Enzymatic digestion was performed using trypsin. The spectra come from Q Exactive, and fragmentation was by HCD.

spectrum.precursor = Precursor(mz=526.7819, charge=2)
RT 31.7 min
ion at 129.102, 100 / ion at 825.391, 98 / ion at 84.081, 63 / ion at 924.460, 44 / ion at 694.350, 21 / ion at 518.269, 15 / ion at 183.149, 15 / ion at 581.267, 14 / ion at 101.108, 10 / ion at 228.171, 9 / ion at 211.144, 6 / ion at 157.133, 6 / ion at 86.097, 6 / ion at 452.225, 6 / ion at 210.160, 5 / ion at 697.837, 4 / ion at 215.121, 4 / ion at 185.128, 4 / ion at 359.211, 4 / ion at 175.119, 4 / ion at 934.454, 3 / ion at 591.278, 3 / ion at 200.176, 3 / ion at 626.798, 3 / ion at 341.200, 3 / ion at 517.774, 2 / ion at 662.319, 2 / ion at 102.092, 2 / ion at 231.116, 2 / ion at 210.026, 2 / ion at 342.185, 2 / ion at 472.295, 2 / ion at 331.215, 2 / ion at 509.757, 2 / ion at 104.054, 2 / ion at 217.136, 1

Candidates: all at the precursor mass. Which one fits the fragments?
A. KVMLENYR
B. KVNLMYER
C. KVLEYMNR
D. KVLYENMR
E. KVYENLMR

(A)
Counting the matched b and y ions gives 9 for A, 4 for B, 4 for C, 4 for D and 5 for E.

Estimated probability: 0.99
Identified fragments: 175.119 y1, 452.225 y3, 581.267 y4, 694.350 y5, 825.391 y6, 924.460 y7, 228.171 b2, 359.211 b3, 472.295 b4, 210.160 b2-H2O, 211.144 b2-NH3, 341.200 b3-H2O, 342.185 b3-NH3, 101.108 a1, 200.176 a2, 331.215 a3, 517.774 p-H2O^2+, 518.269 p-NH3^2+, 231.116 int VM, 84.081 Imm-K-NH3, 86.097 Imm-L/I, 104.054 Imm-M